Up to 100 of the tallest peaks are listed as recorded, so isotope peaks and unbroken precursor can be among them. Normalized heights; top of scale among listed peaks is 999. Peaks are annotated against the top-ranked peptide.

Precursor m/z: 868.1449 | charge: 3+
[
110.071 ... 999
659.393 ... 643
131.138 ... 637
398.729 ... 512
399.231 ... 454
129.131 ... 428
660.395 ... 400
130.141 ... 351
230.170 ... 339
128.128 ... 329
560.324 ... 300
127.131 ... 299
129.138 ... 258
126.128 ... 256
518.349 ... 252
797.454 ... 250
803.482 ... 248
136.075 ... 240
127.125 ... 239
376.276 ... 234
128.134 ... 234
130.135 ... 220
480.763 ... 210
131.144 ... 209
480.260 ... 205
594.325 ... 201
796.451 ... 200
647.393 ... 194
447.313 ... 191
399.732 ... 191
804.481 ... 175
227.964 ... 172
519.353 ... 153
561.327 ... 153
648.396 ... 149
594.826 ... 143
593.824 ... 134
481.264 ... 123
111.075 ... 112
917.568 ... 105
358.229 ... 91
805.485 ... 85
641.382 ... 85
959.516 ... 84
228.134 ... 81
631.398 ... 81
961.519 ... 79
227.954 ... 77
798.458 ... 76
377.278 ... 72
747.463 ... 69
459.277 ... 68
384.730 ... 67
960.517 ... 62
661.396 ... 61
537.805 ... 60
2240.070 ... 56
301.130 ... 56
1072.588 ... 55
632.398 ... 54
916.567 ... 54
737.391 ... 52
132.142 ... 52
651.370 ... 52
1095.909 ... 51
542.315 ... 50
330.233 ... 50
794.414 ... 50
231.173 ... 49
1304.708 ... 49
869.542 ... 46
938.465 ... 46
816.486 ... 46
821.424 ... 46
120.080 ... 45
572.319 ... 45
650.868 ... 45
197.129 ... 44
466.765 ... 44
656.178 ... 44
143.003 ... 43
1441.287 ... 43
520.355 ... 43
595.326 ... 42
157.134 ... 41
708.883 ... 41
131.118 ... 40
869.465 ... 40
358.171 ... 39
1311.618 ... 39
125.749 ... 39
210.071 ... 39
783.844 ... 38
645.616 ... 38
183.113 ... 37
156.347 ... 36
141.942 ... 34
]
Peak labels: 376.276 y1, 447.313 y2, 518.349 y3, 647.393 y4, 803.482 y6, 916.567 y7, 358.229 b1, 459.277 b2, 560.324 b3, 659.393 b4, 796.451 b5, 398.729 b5²⁺, 959.516 b6, 480.260 b6²⁺, 593.824 b8²⁺, 542.315 b3-H2O, 641.382 b4-H2O, 330.233 a1, 631.398 a4, 228.134 int. LN, 301.130 int. HY, 110.071 immonium H, 136.075 immonium Y, 230.170 tag ion, 126.128 tag reporter, 127.125 tag reporter, 127.131 tag reporter, 128.128 tag reporter, 128.134 tag reporter, 129.131 tag reporter, 129.138 tag reporter, 130.135 tag reporter, 130.141 tag reporter, 131.138 tag reporter, 131.144 tag reporter, 111.075 immonium H isotope, 132.142 tag reporter isotope, 231.173 tag ion isotope, 377.278 y1 isotope, 399.231 b5²⁺ isotope, 399.732 b5²⁺ 2nd isotope, 480.763 b6²⁺ isotope, 481.264 b6²⁺ 2nd isotope, 519.353 y3 isotope, 520.355 y3 2nd isotope, 561.327 b3 isotope, 632.398 a4 isotope, 648.396 y4 isotope, 660.395 b4 isotope, 661.396 b4 2nd isotope, 804.481 y6 isotope, 805.485 y6 2nd isotope, 960.517 b6 isotope
Call: [+229.1629]-QTTVHYLNLDGNTLGVEAAK[+229.1629]
Estimated confidence: secure, 99%
Alternatives: -
Modifications: a TMT 6/10/11-plex tag on the N-terminus and a TMT 6/10/11-plex tag on K20; Precursor mass error: -1.5 ppm; Cleavages seen: 13 of 19; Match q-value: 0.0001; Measured neutral mass: 2601.413 Da; Residues the ladder does not order: L7-N8, L9-T13, G15-V16

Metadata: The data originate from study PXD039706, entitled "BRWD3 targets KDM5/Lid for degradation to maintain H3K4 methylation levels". The sample material stems from Drosophila melanogaster. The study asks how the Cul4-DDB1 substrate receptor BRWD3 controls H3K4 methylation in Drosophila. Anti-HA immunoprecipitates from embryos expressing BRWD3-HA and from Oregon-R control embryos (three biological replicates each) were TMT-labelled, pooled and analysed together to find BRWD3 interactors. Sample conditions: material: embryos; time: 18-24 h after egg laying; extract: anti-HA immunoprecipitation; mixed conditions: BRWD3-HA IP and Oregon-R control IP, 3 replicates each. Digestion of the proteins employed trypsin. Fragmentation: HCD; instrument: Orbitrap Fusion.